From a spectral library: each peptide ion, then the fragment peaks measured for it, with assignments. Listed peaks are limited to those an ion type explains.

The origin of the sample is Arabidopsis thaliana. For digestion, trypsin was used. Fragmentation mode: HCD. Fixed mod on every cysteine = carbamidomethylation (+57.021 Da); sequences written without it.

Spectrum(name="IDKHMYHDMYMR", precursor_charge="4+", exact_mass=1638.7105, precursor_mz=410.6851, mzs=np.array([110.072,112.087,136.076,158.093,175.119,289.131,306.159,426.679,469.223,600.261,715.288,852.357,1015.400]), intensities=np.array([100,5,55,16,73,7,21,22,25,44,34,7,13]), ann=["immonium H","immonium R-NH3","immonium Y","y(1)-NH3","y(1)","y(2)-NH3","y(2)","y(6)(2+)","y(3)","y(4)","y(5)","y(6)","y(7)"])
Confidence: secure, 99%

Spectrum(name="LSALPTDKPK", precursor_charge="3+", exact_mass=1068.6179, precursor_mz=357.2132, mzs=np.array([129.102,130.087,147.113,173.128,183.113,201.123,226.155,227.139,244.166,254.150,272.161,296.125,314.134,327.167,334.192,343.197,345.178,372.261,442.229,487.289,570.326,588.335,667.378,685.388]), intensities=np.array([100,6,16,30,16,7,42,8,49,18,7,19,29,8,24,42,14,30,45,17,8,45,21,68]), ann=["y(1)-H2O","y(1)-NH3","y(1)","a(2)","b(2)-H2O","b(2)","y(2)-H2O","y(2)-NH3","y(2)","b(3)-H2O","b(3)","PTD-H2O internal","PTD internal","TDK-H2O internal","y(6)-H2O(2+)","y(6)(2+)","TDK internal","y(3)","PTDK internal","y(4)","y(5)-H2O","y(5)","y(6)-H2O","y(6)"])
Confidence: secure, 99%